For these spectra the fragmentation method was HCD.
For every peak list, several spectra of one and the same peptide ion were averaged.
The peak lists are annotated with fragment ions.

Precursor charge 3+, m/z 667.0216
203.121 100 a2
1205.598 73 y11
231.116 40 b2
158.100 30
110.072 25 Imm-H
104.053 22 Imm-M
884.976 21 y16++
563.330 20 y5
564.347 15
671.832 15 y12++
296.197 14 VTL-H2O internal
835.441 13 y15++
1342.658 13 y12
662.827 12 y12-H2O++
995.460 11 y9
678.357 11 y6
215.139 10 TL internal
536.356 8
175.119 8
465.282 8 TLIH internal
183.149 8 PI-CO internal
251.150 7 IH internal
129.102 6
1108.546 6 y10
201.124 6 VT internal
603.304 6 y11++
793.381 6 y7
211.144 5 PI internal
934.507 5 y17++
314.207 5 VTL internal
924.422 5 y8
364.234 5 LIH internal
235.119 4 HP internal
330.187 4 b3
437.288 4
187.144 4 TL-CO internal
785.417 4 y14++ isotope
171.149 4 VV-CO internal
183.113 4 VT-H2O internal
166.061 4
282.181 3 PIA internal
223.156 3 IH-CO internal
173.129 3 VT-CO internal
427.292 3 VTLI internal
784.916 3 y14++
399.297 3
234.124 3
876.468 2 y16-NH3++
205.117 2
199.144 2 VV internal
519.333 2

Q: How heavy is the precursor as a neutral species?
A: 1998.043 Da, i.e. (m/z − 1.00728) × 3.

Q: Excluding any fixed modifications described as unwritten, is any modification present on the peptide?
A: No, none to report.

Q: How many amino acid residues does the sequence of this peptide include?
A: Its length is 18 residues.

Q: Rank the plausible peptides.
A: MVVTLIHPIAMDDGLRFA - 99%

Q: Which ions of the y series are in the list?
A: y5, y6, y7, y8, y9, y10, y11, y12, y14, y15, y16 and y17.

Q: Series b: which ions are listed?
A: b2 and b3.

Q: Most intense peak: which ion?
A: The ion a2 accounts for m/z 203.121: the first 2 residues (MV), charge 1+, minus CO.

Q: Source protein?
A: Elongation factor Tu 2 (tufB, P0CE48), residues 359 to 376; the same sequence is also encoded elsewhere (other genes: 1).